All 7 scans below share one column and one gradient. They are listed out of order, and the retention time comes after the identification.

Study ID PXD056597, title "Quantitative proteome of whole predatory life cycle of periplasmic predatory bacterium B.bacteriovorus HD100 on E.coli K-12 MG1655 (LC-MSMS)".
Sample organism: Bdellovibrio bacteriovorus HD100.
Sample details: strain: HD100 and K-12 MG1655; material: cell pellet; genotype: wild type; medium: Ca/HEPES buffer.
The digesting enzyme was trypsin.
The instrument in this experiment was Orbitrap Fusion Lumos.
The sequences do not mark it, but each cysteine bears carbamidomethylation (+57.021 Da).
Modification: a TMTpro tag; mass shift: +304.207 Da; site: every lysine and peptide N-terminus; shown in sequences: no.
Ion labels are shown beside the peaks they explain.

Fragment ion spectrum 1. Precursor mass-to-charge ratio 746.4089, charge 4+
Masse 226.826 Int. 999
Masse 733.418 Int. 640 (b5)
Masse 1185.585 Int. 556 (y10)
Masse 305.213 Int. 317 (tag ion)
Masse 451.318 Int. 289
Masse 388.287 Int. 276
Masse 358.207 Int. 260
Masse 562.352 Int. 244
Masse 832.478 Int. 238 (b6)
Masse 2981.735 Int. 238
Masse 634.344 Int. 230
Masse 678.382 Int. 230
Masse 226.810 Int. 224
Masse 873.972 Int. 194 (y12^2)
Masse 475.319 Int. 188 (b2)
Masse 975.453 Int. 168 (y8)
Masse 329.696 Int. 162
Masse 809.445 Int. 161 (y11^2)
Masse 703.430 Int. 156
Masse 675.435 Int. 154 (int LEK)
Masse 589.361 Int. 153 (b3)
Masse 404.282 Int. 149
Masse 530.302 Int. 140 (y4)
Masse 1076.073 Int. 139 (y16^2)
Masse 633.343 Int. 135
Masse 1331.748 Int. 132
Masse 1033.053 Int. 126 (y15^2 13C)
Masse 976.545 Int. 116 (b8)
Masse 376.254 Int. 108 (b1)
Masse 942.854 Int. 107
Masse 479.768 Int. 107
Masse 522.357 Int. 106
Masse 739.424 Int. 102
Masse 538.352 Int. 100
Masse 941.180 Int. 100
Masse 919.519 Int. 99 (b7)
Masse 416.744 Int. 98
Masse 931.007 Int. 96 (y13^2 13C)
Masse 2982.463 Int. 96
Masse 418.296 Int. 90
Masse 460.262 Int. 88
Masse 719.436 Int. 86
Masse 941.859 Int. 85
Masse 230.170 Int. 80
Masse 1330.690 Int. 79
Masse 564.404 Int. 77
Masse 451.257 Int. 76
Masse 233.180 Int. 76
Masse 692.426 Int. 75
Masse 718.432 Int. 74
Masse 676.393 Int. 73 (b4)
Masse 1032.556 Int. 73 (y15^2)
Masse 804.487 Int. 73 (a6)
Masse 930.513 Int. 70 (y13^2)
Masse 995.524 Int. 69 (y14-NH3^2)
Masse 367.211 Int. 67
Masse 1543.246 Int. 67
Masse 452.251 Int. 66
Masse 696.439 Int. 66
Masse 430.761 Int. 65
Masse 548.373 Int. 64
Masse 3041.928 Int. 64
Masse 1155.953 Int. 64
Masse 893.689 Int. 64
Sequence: AVNSGVSGFLEKPINESDLQNR (confident, 99%)
Elution time: 73.1 minutes

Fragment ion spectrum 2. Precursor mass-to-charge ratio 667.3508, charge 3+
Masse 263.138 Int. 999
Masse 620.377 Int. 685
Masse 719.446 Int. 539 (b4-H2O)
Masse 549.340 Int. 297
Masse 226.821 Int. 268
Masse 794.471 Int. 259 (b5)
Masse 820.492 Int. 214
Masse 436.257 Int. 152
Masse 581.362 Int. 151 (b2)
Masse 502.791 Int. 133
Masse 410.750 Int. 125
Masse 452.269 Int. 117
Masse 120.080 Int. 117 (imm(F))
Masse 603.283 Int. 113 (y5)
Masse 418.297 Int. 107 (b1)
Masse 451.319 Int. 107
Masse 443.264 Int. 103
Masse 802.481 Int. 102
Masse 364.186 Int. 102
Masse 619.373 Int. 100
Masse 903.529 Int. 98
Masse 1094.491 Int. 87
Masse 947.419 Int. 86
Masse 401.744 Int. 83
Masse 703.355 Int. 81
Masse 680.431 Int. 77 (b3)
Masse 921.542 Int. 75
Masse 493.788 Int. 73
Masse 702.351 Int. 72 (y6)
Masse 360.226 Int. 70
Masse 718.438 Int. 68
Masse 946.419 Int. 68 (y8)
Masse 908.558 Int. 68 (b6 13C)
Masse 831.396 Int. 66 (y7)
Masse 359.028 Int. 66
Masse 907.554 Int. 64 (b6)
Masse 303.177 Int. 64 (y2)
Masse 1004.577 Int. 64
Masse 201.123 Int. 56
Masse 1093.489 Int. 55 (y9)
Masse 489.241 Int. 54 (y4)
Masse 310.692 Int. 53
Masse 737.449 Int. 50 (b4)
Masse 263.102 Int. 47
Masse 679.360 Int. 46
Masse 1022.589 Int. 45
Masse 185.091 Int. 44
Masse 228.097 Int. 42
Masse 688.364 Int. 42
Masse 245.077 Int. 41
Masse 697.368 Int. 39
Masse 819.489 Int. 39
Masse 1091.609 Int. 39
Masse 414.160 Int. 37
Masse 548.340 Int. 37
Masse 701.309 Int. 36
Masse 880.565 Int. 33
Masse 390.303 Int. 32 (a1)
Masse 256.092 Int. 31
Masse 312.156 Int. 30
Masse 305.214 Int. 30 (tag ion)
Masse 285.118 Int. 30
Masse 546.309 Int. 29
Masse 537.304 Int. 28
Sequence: LYVGGIFDEVNGEQR (confident, 99%)
Elution time: 83.0 minutes

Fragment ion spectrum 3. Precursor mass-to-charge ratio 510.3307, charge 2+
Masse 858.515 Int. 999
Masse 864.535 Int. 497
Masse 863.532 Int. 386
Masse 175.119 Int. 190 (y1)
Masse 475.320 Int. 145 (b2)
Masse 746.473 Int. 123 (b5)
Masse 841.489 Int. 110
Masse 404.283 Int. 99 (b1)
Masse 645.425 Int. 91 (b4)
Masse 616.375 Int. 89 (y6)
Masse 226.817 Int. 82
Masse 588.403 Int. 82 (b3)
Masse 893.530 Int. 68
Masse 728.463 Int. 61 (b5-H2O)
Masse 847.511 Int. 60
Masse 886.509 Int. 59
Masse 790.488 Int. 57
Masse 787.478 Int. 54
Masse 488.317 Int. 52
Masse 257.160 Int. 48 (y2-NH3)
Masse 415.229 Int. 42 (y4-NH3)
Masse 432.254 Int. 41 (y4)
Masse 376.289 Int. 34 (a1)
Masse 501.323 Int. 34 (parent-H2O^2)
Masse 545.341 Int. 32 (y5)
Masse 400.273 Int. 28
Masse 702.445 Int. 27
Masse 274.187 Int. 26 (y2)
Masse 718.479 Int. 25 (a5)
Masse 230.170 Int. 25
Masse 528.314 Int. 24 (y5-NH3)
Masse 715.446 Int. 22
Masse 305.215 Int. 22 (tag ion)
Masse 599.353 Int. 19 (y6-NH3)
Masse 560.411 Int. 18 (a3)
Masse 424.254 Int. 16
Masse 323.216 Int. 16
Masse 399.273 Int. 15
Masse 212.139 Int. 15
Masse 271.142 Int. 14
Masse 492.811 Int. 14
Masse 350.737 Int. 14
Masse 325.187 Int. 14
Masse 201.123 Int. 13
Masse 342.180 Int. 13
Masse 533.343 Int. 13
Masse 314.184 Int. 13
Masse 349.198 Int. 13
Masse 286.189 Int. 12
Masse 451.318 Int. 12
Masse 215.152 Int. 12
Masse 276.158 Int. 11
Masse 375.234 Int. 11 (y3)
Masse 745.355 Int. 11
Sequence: VAIGTVR (confident, 99%)
Elution time: 49.5 minutes

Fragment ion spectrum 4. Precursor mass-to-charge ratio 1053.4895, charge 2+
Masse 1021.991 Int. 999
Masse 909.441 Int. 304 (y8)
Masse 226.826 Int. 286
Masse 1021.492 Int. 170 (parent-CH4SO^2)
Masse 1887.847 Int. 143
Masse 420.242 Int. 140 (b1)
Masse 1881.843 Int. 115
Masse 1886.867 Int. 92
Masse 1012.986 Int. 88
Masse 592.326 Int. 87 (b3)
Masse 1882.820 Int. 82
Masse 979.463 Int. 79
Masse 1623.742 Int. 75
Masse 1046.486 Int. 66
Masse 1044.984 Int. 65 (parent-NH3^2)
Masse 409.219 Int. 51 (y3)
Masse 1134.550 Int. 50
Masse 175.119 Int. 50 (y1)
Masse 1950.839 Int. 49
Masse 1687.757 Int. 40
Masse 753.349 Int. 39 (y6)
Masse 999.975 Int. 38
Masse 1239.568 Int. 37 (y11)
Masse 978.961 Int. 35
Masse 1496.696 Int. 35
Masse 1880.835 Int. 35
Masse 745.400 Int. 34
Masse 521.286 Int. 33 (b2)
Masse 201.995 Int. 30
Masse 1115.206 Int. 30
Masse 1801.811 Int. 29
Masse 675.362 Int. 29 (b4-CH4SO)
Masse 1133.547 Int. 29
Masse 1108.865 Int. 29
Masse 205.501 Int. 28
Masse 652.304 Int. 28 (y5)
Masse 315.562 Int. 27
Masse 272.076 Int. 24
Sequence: DTAM[+15.9949]QNTDGVTNEAYR (confident, 99%)
Elution time: 38.2 minutes

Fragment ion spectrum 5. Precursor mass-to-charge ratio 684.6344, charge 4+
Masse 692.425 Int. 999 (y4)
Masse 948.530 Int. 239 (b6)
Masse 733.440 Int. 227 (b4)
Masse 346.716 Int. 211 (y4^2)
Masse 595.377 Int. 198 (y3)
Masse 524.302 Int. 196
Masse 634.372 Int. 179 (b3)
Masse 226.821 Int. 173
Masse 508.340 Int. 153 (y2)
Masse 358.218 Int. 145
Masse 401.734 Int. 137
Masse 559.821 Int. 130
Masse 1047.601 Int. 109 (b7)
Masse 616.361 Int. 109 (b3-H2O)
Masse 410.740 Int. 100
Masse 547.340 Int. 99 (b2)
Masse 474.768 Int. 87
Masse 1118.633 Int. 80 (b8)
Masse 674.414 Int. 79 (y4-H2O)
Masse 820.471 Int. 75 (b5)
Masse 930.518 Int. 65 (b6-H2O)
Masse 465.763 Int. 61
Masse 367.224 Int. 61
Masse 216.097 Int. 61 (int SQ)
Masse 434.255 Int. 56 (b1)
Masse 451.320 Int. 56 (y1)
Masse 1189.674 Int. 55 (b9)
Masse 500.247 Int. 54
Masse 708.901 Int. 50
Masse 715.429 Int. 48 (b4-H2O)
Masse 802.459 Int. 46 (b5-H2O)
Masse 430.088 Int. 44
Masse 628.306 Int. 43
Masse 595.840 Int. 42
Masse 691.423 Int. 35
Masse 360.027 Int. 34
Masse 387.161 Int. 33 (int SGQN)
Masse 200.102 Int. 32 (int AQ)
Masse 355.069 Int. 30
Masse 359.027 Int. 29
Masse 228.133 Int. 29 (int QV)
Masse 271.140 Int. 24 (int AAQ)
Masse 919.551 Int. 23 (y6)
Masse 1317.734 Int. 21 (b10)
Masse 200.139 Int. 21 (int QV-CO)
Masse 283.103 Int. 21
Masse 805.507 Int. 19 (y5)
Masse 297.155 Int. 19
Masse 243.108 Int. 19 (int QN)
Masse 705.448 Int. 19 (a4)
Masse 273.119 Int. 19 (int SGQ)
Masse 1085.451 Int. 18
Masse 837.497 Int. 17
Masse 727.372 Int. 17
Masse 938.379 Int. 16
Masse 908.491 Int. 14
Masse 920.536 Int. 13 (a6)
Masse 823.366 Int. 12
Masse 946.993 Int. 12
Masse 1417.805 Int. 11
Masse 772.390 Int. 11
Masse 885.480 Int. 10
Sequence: EISVSQVAAQVGASGQNIPSGK (confident, 98%)
Elution time: 73.0 minutes

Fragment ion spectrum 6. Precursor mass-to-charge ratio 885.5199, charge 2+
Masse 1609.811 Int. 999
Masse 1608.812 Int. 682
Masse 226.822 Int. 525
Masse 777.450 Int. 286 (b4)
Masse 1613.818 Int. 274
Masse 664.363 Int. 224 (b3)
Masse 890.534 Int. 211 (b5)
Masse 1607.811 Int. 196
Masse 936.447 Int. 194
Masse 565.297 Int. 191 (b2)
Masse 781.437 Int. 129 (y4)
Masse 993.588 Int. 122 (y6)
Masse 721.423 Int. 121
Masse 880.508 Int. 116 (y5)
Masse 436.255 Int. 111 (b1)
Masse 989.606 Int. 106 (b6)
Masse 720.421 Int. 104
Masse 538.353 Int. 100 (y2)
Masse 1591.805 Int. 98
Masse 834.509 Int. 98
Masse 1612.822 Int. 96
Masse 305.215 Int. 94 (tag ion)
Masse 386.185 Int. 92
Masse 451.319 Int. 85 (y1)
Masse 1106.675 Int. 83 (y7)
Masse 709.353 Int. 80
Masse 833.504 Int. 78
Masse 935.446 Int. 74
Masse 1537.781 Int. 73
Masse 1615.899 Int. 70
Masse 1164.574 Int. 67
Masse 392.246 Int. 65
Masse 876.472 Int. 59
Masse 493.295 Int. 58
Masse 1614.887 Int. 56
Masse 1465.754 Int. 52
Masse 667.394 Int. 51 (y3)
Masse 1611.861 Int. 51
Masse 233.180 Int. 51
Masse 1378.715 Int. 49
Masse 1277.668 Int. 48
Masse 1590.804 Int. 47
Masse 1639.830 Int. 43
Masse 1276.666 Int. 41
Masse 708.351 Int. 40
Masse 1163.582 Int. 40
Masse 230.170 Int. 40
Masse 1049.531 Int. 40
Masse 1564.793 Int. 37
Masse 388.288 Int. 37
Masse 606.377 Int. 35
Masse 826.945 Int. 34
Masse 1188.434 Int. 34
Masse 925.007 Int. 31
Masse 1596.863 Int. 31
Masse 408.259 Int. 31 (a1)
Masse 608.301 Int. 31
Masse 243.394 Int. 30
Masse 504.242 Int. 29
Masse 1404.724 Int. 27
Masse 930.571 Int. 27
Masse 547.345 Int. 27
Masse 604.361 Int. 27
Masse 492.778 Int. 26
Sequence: MEVLIVNESK (confident, 99%)
Further peaks fit a co-eluting peptide: STLNLPETGFPMR (2+, m/z 883.97): 493.295 [b2]; 606.377 [b3]; 708.351 [y6]; 720.421 [b4]; 833.504 [b5]
Elution time: 75.2 minutes

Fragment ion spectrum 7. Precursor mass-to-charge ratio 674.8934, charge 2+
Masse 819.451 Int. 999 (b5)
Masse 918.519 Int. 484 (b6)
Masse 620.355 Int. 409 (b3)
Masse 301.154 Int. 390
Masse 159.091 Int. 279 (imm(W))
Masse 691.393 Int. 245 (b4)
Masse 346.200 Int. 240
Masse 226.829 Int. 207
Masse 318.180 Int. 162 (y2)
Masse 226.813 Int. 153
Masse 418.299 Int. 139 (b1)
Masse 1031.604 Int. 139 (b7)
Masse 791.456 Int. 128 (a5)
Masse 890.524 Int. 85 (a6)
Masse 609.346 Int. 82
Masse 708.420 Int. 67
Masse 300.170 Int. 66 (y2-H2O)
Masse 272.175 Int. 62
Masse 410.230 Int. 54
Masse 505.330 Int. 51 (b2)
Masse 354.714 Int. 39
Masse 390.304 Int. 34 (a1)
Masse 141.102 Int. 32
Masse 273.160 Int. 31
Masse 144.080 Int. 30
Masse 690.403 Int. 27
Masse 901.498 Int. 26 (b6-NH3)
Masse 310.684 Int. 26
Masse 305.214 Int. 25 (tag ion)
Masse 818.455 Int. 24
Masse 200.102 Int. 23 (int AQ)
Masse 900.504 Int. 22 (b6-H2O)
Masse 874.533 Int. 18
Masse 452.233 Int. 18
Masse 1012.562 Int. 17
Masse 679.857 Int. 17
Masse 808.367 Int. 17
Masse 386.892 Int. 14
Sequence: ISDAQVIWI (confident, 99%)
Elution time: 90.3 minutes